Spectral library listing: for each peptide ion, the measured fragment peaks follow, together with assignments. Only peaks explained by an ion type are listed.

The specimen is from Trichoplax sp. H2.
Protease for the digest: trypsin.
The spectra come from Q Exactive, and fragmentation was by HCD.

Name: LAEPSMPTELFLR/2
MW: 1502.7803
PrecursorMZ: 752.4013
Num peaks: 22
104.053 12 M immonium
120.081 23 F immonium
157.097 10 PS-CO internal
157.133 37 a2
167.081 17 PS-H2O internal
175.119 26 y1
185.092 24 PS internal
185.128 80 b2
201.086 10 AE internal
215.138 4 EL-CO internal
243.133 9 EL internal
288.202 10 y2
314.171 14 b3
435.271 3 y3
438.253 13 y7²⁺
548.355 8 y4
595.814 29 y10²⁺
778.438 3 y6
875.497 100 y7
1006.530 9 y8
1093.562 15 y9
1190.626 56 y10
Confidence in the match: good

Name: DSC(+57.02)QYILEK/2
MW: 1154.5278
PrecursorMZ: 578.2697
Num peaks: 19
84.045 41 E-H2O immonium
84.081 43 K-NH3 immonium
86.097 100 L/I immonium
88.040 18 a1
101.071 39 Q immonium
102.055 13 E immonium
129.102 51 y1-H2O
130.086 25 y1-NH3
133.043 50 C(cam) immonium
136.076 80 Y immonium
147.113 44 y1
175.072 22 a2
203.065 10 b2
258.145 12 y2-H2O
276.155 14 y2
345.084 6 b3-H2O
389.238 23 y3
665.383 19 y5
953.475 5 y7
Confidence in the match: firm

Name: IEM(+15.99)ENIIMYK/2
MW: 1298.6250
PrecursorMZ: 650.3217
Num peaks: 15
102.055 30 E immonium
104.053 7 M immonium
129.102 76 y1-H2O
130.086 51 y1-NH3
136.075 82 Y immonium
147.113 80 y1
215.138 100 a2
243.133 36 b2
310.176 55 y2
441.216 54 y3
470.259 7 ENII internal
554.299 24 y4
781.417 9 y6
910.463 23 y7
1057.493 10 y8
Confidence in the match: firm